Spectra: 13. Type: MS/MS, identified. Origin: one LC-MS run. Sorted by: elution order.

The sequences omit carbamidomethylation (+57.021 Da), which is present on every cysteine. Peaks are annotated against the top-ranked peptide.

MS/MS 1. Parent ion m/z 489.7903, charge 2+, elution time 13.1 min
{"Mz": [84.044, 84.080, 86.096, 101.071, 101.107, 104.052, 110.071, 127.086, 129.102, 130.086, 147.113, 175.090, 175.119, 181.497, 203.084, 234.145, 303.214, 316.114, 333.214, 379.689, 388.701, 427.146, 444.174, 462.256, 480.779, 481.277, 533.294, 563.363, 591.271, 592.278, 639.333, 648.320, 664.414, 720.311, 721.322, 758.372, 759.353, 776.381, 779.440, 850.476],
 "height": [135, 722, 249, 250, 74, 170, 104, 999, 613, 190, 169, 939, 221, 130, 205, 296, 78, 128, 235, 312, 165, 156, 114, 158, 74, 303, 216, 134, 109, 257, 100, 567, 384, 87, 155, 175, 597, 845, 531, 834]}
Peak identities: 175.119 [y1 +R], 303.214 [y2 +K], 563.363 [y4 +FI], 664.414 [y5 +T], 779.440 [y6 +D], 850.476 [y7 +A], 101.107 [a1], 480.779 [p-H2O++], 481.277 [p-NH3++], 84.080 [imm K-NH3], 86.096 [imm L/I]
Potential peptides:
1. KADTFIKR [0.99]
Calculated mass: 977.5658 Da
Mass error: +0.2 ppm
Intensity explained: 30%
Protein: 2-oxoglutarate/malate translocase OMT (OMT, A0A125YNC4)

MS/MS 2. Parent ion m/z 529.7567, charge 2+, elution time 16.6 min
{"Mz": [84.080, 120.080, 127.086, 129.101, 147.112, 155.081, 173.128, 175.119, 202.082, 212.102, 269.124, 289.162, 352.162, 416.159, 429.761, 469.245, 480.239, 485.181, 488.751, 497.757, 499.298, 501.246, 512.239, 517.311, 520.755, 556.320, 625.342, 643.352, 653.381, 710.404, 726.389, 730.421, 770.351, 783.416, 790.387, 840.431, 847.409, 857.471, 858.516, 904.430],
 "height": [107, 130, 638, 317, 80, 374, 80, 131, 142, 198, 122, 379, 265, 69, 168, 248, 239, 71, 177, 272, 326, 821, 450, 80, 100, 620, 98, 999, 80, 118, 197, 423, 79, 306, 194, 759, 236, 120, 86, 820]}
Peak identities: 175.119 [y1 +R], 289.162 [y3 +GG], 499.298 [y5 +PL], 556.320 [y6 +G], 643.352 [y7 +S], 790.387 [y8 +M[Oxidation]], 847.409 [y9 +G], 904.430 [y10 +G], 501.246 [y11++ +P], 155.081 [b2 +GP], 212.102 [b3 +G], 269.124 [b4 +G], 416.159 [b5 +M[Oxidation]], 770.351 [b9], 625.342 [y7-H2O], 726.389 [y8-CH4SO], 840.431 [y10-CH4SO], 469.245 [y11-CH4SO++], 352.162 [b5-CH4SO], 485.181 [b6-H2O], 127.086 [a2], 497.757 [p-CH4SO++], 520.755 [p-H2O++]
Potential peptides:
1. GPGGM[Oxidation]SGPLGGR [0.99]
Calculated mass: 1057.4975 Da
Mass error: +1.3 ppm
Intensity explained: 72%
Protein: Helicase associated domain (Ha2) protein (TGME49_318440, A0A125YMN8)

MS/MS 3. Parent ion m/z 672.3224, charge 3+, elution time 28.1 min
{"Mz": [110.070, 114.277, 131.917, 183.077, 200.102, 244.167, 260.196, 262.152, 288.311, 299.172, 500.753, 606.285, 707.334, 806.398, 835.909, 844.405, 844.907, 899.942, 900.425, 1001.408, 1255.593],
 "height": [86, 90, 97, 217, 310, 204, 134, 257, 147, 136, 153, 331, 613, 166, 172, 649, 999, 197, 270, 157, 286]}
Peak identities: 262.152 [y2 +SR], 606.285 [y6], 707.334 [y7 +T], 806.398 [y8 +V], 1255.593 [y13], 844.405 [y17++], 200.102 [b2 +AQ], 183.077 [b2-NH3], 110.070 [imm H], 844.907 [y17++ M+1]
Potential peptides:
1. AQQPPTHGGFSTVTGTGESR [0.90]
Calculated mass: 2013.9504 Da
Mass error: -2.5 ppm
Intensity explained: 69%
Protein: guanylate cyclase (TGME49_254370, S8GT16)

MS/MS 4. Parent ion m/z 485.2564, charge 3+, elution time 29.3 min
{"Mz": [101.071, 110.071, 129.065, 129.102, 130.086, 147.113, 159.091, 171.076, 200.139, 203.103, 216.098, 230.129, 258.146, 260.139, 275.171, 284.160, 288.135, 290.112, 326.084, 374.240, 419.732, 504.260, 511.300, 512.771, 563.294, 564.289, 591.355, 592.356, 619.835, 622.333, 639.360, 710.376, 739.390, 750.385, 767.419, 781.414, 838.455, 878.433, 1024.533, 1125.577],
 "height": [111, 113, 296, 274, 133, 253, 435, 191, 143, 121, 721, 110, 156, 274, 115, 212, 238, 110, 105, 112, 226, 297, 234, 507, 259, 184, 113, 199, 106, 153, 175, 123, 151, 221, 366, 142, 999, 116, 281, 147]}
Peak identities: 147.113 [y1 +K], 275.171 [y2 +Q], 374.240 [y3 +V], 511.300 [y4 +H], 639.360 [y5 +Q], 767.419 [y6 +Q], 838.455 [y7 +A], 419.732 [y7++], 1024.533 [y8 +W], 512.771 [y8++], 1125.577 [y9 +T], 563.294 [y9++], 619.835 [y10++ +L], 216.098 [b2 +TN], 129.102 [y1-H2O], 130.086 [y1-NH3], 258.146 [y2-NH3], 622.333 [y5-NH3], 750.385 [y6-NH3], 504.260 [y8-NH3++], 260.139 [internal-TW-CO], 288.135 [internal-TW], 101.071 [imm Q], 110.071 [imm H], 159.091 [imm W]
Potential peptides:
1. TNLTWAQQHVQK [0.99]
Calculated mass: 1452.7474 Da
Mass error: +0.0 ppm
Intensity explained: 75%
Protein: Uncharacterized protein (TGME49_219710, S8FZD4)

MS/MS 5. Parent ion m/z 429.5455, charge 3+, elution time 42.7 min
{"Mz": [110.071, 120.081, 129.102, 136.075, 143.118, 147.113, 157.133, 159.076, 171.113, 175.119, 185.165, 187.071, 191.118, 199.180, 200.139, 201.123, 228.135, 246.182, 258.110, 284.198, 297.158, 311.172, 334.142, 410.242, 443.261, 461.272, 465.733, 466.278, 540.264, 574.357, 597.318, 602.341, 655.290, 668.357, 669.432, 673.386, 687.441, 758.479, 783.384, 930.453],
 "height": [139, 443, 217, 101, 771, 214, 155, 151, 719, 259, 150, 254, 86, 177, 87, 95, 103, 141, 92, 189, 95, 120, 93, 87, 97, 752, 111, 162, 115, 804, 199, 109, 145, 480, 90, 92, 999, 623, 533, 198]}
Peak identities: 147.113 [y1 +K], 466.278 [y3 +YR], 597.318 [y4 +M], 668.357 [y5 +A], 783.384 [y6 +D], 930.453 [y7 +F], 465.733 [y7++], 171.113 [b2 +VA], 129.102 [y1-H2O], 143.118 [a2], 258.110 [internal-ADA], 334.142 [internal-DAF], 120.081 [imm F], 136.075 [imm Y]
Potential peptides:
1. VADAFDAMYRK [0.99]
Calculated mass: 1285.6125 Da
Mass error: +1.7 ppm
Intensity explained: 41%
Protein: ATP synthase F1, delta subunit protein (TGME49_284540, A0A125YKG0)
Looks chimeric with: VALLGGTVK, 2+, precursor 429.28. Ions: 246.182 [y2], 284.198 [b3], 461.272 [y5], 574.357 [y6], 687.441 [y7], 758.479 [y8]

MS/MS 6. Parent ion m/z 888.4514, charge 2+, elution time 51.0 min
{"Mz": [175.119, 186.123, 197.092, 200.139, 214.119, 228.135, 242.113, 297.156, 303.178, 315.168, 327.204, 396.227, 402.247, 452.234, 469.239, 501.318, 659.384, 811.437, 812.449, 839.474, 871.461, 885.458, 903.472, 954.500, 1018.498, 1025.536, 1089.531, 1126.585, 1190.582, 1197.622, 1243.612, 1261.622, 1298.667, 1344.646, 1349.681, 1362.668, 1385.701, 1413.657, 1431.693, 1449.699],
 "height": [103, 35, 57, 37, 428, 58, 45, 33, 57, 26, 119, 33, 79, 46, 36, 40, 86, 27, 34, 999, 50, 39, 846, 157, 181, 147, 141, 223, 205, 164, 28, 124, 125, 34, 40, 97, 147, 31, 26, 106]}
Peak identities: 175.119 [y1 +R], 303.178 [y2 +Q], 402.247 [y3 +V], 501.318 [y4 +V], 659.384 [y6 +GT], 903.472 [y8 +PM[Oxidation]], 452.234 [y8++], 1018.498 [y9 +D], 1089.531 [y10 +A], 1190.582 [y11 +T], 1261.622 [y12 +A], 1362.668 [y13 +T], 1449.699 [y14 +S], 214.119 [b2 +VN], 327.204 [b3 +L], 839.474 [y8-CH4SO], 885.458 [y8-H2O], 954.500 [y9-CH4SO], 1025.536 [y10-CH4SO], 1126.585 [y11-CH4SO], 1197.622 [y12-CH4SO], 1243.612 [y12-H2O], 1298.667 [y13-CH4SO], 1344.646 [y13-H2O], 1385.701 [y14-CH4SO], 1431.693 [y14-H2O], 197.092 [b2-NH3], 396.227 [b4-H2O], 186.123 [a2], 200.139 [internal-NL-CO], 228.135 [internal-NL], 297.156 [internal-NLS-H2O], 315.168 [internal-NLS]
Potential peptides:
1. VNLSTATADPM[Oxidation]GTVVQR [0.99]
Calculated mass: 1774.8883 Da
Mass error: -0.1 ppm
Intensity explained: 95%
Protein: Uncharacterized protein (TGME49_231410, A0A125YYF7)

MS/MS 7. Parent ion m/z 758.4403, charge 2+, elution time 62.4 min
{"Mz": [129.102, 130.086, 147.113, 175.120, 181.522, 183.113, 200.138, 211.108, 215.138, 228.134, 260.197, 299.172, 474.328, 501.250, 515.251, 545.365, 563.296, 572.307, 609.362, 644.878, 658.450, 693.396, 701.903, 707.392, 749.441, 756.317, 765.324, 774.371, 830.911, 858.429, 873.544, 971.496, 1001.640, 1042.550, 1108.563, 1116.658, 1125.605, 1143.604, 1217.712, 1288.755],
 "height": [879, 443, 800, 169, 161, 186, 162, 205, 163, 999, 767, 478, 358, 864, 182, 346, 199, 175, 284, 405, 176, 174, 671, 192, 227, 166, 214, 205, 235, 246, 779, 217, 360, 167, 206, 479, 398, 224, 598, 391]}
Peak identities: 147.113 [y1 +K], 260.197 [y2 +L], 474.328 [y4 +TL], 545.365 [y5 +A], 658.450 [y6 +L], 873.544 [y8 +NT], 1001.640 [y9 +K], 1116.658 [y10 +D], 1217.712 [y11 +T], 609.362 [y11++], 1288.755 [y12 +A], 644.878 [y12++], 701.903 [y13++ +N], 228.134 [b2 +IN], 299.172 [b3 +A], 515.251 [b5 +TD], 858.429 [b8 +KNT], 1042.550 [b10 +LA], 1143.604 [b11 +T], 572.307 [b11++], 129.102 [y1-H2O], 130.086 [y1-NH3], 693.396 [y13-NH3++], 211.108 [b2-NH3], 1125.605 [b11-H2O], 563.296 [b11-H2O++], 200.138 [a2], 749.441 [p-H2O++], 215.138 [internal-TL]
Potential peptides:
1. INATDKNTLATLLK [0.99]
Calculated mass: 1514.8668 Da
Mass error: -0.5 ppm
Intensity explained: 81%
Protein: Rhoptry neck protein RON8 (RON8, S8F1T4)

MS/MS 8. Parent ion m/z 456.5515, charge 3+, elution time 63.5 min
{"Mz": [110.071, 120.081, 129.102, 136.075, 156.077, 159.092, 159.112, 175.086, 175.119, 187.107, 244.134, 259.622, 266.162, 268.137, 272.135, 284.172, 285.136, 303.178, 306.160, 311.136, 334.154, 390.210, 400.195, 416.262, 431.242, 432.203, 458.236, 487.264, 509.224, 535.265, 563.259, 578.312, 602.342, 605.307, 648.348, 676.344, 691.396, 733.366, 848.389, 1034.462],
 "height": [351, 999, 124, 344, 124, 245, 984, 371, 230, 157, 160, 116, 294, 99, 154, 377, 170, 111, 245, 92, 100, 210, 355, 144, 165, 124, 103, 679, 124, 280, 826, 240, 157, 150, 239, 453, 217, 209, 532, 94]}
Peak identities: 284.172 [y2 +HK], 458.236 [y4 +SS], 605.307 [y5 +F], 676.344 [y6 +A], 733.366 [y7 +G], 848.389 [y8 +D], 1034.462 [y9 +W], 187.107 [b2 +SV], 129.102 [y1-H2O], 266.162 [y2-H2O], 509.224 [y9-NH3++], 159.112 [a2], 306.160 [internal-FW-CO], 334.154 [internal-FW], 110.071 [imm H], 120.081 [imm F], 159.092 [imm W]
Potential peptides:
1. SVFWDGAFSSHK [0.99]
Calculated mass: 1366.6306 Da
Mass error: +1.5 ppm
Intensity explained: 50%
Protein: PhoD-like phosphatase metallophosphatase domain-containing protein (TGME49_252380, S8GTI2)

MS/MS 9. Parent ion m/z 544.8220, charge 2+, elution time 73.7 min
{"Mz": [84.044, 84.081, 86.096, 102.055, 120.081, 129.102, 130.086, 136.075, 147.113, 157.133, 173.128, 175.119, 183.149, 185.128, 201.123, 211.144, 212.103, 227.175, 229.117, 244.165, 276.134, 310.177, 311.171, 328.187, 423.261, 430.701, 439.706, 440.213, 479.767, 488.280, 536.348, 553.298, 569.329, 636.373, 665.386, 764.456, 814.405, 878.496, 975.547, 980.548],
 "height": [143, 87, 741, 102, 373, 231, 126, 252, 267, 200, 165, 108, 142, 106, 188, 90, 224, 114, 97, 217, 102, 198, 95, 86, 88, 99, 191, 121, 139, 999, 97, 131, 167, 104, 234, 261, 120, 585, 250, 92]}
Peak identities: 147.113 [y1 +K], 310.177 [y2 +Y], 423.261 [y3 +L], 536.348 [y4 +L], 665.386 [y5 +E], 764.456 [y6 +V], 878.496 [y7 +N], 975.547 [y8 +P], 488.280 [y8++], 211.144 [b2 +LP], 553.298 [b5 +NVE], 129.102 [y1-H2O], 130.086 [y1-NH3], 479.767 [y8-NH3++], 183.149 [a2], 201.123 [internal-VE-CO], 212.103 [internal-PN], 227.175 [internal-LL], 229.117 [internal-VE], 311.171 [internal-PNV], 440.213 [internal-PNVE], 84.044 [imm E-H2O], 84.081 [imm K-NH3], 86.096 [imm L/I], 102.055 [imm E], 136.075 [imm Y]
Potential peptides:
1. LPNVELLYK [0.99]
Calculated mass: 1087.6277 Da
Mass error: +1.6 ppm
Intensity explained: 74%
Protein: Phospholipase/carboxylesterase (TGME49_254690, S8FDB7)

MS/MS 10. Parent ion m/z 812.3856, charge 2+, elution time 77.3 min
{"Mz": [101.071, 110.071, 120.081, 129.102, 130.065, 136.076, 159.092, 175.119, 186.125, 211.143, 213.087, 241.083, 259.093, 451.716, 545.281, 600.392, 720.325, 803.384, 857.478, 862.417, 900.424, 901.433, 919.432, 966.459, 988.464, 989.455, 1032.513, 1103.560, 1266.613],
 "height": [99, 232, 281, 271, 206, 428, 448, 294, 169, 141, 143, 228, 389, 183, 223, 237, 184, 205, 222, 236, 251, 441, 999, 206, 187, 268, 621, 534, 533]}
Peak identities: 175.119 [y1 +R], 862.417 [y7], 919.432 [y8 +G], 1032.513 [y9 +L], 1103.560 [y10 +A], 1266.613 [y11 +Y], 259.093 [b2 +EE], 241.083 [b2-H2O], 803.384 [p-H2O++], 136.076 [imm Y]
Potential peptides:
1. EEVYALGLECVEGR [0.99]
Calculated mass: 1622.7610 Da
Mass error: -2.7 ppm
Intensity explained: 50%
Protein: Uncharacterized protein (TGME49_214600, S8G4F0)

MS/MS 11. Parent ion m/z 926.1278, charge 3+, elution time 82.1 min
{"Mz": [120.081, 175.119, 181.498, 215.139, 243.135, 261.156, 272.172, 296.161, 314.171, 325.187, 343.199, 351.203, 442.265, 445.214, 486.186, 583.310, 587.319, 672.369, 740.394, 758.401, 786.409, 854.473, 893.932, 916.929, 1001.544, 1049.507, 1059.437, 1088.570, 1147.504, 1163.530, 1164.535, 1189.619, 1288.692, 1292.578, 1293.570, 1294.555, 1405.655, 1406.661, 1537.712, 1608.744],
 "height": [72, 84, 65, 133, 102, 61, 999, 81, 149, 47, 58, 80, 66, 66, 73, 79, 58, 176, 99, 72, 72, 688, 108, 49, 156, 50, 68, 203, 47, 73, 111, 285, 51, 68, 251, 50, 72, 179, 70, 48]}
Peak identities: 175.119 [y1 +R], 272.172 [y2 +P], 587.319 [y5 +TVD], 854.473 [y8 +PAV], 1001.544 [y9 +F], 1088.570 [y10 +S], 1189.619 [y11 +T], 1288.692 [y12 +V], 343.199 [b4], 442.265 [b5 +V], 758.401 [b8 +NTT], 325.187 [b4-H2O], 740.394 [b8-H2O], 486.186 [internal-PSGED], 583.310 [internal-PAVTVD], 120.081 [imm F]
Potential peptides:
1. ALSAVNTTPSGEDASSVTSFPAVTVDPR [0.90]
Calculated mass: 2775.3563 Da
Mass error: +1.9 ppm
Intensity explained: 58%
Protein: Transmembrane protein (TGME49_233220, S8F2E2)
Looks chimeric with: EIAMLEDDFNPNSINK, 2+, precursor 925.44. Ions: 243.135 [b2], 261.156 [y2], 314.171 [b3], 445.214 [b4], 672.369 [y6], 786.409 [y7], 1163.530 [y10], 1292.578 [y11], 1405.655 [y12]

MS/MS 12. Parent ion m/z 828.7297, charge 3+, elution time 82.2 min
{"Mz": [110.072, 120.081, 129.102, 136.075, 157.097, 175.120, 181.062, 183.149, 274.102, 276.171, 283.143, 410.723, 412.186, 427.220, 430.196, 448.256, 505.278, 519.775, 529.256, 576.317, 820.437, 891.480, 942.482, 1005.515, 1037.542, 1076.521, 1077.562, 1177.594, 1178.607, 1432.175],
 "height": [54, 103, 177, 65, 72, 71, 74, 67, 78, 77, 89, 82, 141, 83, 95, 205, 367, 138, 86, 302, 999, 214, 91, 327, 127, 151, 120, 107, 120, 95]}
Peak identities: 448.256 [y4], 505.278 [y5 +G], 576.317 [y6 +A], 820.437 [y8 +PF], 410.723 [y8++], 891.480 [y9 +A], 1005.515 [y10 +N], 1177.594 [y12 +TA], 157.097 [b2 +GV], 430.196 [b5 +DSA], 529.256 [b6 +V], 1076.521 [b12], 276.171 [y2-H2O], 412.186 [b5-H2O], 129.102 [a2], 274.102 [internal-DSA], 120.081 [imm F], 1178.607 [y12 M+1]
Potential peptides:
1. GVDSAVQSGFAGACTANAPFAGPGFK [0.90]
Calculated mass: 2483.1540 Da
Mass error: +5.4 ppm
Intensity explained: 78%
Protein: SWI2/SNF2-containing PHD finger protein (TGME49_236970, S8EW83)

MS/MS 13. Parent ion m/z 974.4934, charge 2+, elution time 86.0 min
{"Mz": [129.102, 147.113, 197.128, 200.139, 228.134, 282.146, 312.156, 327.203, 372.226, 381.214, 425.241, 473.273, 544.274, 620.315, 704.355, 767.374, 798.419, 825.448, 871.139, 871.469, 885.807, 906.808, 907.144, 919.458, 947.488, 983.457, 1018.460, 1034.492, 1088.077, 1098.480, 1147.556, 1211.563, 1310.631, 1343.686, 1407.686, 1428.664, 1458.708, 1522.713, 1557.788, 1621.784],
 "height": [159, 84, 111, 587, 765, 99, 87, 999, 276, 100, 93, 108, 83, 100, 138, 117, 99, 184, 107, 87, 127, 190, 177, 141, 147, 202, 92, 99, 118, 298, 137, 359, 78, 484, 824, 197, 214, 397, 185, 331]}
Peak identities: 147.113 [y1 +K], 372.226 [y3 +PQ], 473.273 [y4 +T], 620.315 [y5 +M[Oxidation]], 767.374 [y6 +F], 983.457 [y8 +SE], 1098.480 [y9 +D], 1211.563 [y10 +L], 1310.631 [y11 +V], 1407.686 [y12 +P], 1522.713 [y13 +D], 1621.784 [y14 +V], 228.134 [b2 +NL], 327.203 [b3 +V], 129.102 [y1-H2O], 919.458 [y8-CH4SO], 1343.686 [y12-CH4SO], 1458.708 [y13-CH4SO], 1557.788 [y14-CH4SO], 200.139 [a2], 197.128 [internal-PV], 312.156 [internal-VDP], 425.241 [internal-DPVL]
Potential peptides:
1. NLVVDPVLDSEFM[Oxidation]TPQK [0.99]
Calculated mass: 1946.9659 Da
Mass error: +3.2 ppm
Intensity explained: 76%
Protein: Dense granule protein GRA12 (TGME49_275860, S8GJ92)

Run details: Organism: Toxoplasma gondii ME49. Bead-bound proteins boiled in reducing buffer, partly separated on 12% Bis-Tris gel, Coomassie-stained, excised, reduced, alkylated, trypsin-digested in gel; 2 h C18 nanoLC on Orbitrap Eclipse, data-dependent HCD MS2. Experimental condition: strain: ME49; extract: in-gel tryptic digest. Digestion of the proteins employed trypsin. Instrument: Orbitrap Eclipse.